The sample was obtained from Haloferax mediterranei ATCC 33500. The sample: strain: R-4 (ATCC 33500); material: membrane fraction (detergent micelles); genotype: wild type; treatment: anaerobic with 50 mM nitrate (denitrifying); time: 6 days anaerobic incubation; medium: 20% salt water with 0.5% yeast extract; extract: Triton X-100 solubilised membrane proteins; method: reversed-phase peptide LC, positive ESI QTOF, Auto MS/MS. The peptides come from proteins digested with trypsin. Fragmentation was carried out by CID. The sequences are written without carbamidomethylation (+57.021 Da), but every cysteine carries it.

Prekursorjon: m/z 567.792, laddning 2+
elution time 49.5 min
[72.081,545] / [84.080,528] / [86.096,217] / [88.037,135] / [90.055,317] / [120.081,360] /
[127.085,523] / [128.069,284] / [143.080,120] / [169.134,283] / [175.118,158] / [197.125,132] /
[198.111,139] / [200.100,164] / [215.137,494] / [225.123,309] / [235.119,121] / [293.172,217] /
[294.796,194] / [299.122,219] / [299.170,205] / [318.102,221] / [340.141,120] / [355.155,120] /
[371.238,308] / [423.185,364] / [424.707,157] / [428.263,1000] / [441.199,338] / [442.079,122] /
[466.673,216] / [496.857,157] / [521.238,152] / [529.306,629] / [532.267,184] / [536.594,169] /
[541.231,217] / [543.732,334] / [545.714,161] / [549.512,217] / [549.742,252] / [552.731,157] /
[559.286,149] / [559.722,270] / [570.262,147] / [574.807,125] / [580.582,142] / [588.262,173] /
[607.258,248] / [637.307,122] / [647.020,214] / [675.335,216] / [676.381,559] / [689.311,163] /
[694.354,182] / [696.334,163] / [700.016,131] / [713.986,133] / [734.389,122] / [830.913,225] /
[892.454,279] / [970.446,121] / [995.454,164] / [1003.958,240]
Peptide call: ELDTFTGPVR
Probability: 0.99
Mods: none
Molecular formula: C50H79N13O17
Theoretical neutral mass: 1133.5717 Da
Explained intensity: 37%
Bond coverage: 6 of 9
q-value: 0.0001
From protein: Uncharacterized protein (HFX_0293, I3R1C2)
Protein positions: 189-198
Taxon: Haloferax mediterranei
Measured neutral mass: 1133.569 Da
Fragment annotation:
[72.081,545] "immonium V" / [84.080,528] "?" / [86.096,217] "immonium L/I" / [88.037,135] "?" / [90.055,317] "?" / [120.081,360] "immonium F" /
[127.085,523] "?" / [128.069,284] "?" / [143.080,120] "?" / [169.134,283] "?" / [175.118,158] "y1" / [197.125,132] "?" /
[198.111,139] "?" / [200.100,164] "?" / [215.137,494] "a2" / [225.123,309] "b2-H2O" / [235.119,121] "?" / [293.172,217] "?" /
[294.796,194] "?" / [299.122,219] "?" / [299.170,205] "?" / [318.102,221] "?" / [340.141,120] "?" / [355.155,120] "?" /
[371.238,308] "y3" / [423.185,364] "?" / [424.707,157] "?" / [428.263,1000] "y4" / [441.199,338] "b4-H2O" / [442.079,122] "?" /
[466.673,216] "?" / [496.857,157] "?" / [521.238,152] "?" / [529.306,629] "y5" / [532.267,184] "?" / [536.594,169] "?" /
[541.231,217] "?" / [543.732,334] "?" / [545.714,161] "?" / [549.512,217] "?" / [549.742,252] "?" / [552.731,157] "?" /
[559.286,149] "precursor-NH3^2+" / [559.722,270] "?" / [570.262,147] "?" / [574.807,125] "?" / [580.582,142] "?" / [588.262,173] "b5-H2O" /
[607.258,248] "?" / [637.307,122] "?" / [647.020,214] "?" / [675.335,216] "?" / [676.381,559] "y6" / [689.311,163] "b6-H2O" /
[694.354,182] "?" / [696.334,163] "?" / [700.016,131] "?" / [713.986,133] "?" / [734.389,122] "?" / [830.913,225] "?" /
[892.454,279] "y8" / [970.446,121] "?" / [995.454,164] "?" / [1003.958,240] "?"